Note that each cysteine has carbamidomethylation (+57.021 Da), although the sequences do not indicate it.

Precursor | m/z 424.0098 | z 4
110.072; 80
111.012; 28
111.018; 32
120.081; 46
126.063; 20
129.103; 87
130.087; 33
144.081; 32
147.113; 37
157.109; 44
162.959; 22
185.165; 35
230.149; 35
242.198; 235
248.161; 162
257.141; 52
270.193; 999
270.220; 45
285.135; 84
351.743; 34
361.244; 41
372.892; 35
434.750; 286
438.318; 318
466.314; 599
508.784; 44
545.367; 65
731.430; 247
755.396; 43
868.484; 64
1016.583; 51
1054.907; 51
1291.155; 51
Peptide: RIPVLVFHADAILTK (prob. 99%)
PTMs: none; Calculated mass: 1692.0087 Da; Mass error: +0.8 ppm; From protein: Tubulin polyglutamylase TTLL5 (TTLL5, Q6EMB2); Location: 38-52; Species: Homo sapiens; Precursor neutral mass: 1692.010 Da
Annotated peaks: Imm-H = 110.072, Imm-F = 120.081, y1-H2O = 129.103, y1-NH3 = 130.087, y1 = 147.113, y2-H2O = 230.149, a2 = 242.198, y2 = 248.161, internal FH-CO = 257.141, b2 = 270.193, internal FH = 285.135, y3 = 361.244, y8 2+ = 434.750, a4 = 438.318, b4 = 466.314, y5 = 545.367, y7 = 731.430, y8 = 868.484

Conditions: Sample source (organism): Homo sapiens. Proteolysis: trypsin. For these spectra the fragmentation method was HCD.